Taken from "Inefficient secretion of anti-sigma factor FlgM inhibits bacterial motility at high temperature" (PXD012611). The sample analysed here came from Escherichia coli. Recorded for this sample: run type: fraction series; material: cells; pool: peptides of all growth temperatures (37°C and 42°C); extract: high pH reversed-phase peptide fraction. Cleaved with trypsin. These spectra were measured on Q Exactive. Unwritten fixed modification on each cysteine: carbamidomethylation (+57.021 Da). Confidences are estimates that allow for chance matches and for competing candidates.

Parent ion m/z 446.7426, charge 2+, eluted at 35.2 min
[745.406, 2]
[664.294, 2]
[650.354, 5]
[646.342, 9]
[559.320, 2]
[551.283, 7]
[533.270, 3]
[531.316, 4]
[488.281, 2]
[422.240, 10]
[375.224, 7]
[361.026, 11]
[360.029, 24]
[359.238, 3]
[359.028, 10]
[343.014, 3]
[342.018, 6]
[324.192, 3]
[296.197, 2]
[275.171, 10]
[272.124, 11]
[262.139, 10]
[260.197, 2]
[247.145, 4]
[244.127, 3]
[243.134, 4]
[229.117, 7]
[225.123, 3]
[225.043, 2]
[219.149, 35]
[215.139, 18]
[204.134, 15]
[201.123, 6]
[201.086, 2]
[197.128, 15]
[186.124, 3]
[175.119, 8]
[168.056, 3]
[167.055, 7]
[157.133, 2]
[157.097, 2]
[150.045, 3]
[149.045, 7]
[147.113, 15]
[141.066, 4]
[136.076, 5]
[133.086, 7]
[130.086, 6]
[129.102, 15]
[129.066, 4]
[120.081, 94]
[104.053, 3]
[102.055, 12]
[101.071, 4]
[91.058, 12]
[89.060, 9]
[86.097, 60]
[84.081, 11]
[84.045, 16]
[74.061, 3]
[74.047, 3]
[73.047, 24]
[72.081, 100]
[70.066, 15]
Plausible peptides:
1. ELVEFAGK (high)
Modified residues: none
Intensity explained: 60%
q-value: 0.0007
Taxon: Escherichia coli
Precursor neutral mass: 891.471 Da
Fragment matches:
72.081 immonium V
84.045 immonium E-H2O
84.081 immonium K-NH3
86.097 immonium L/I
101.071 int AG-CO
102.055 a1
120.081 immonium F
129.066 int AG
129.102 y1-H2O
130.086 y1-NH3
147.113 y1
186.124 y2-H2O
201.123 int VE-CO
204.134 y2
215.139 a2
225.123 b2-H2O
229.117 int VE
243.134 b2
275.171 y3
324.192 b3-H2O
422.240 y4
533.270 y5-H2O
551.283 y5
650.354 y6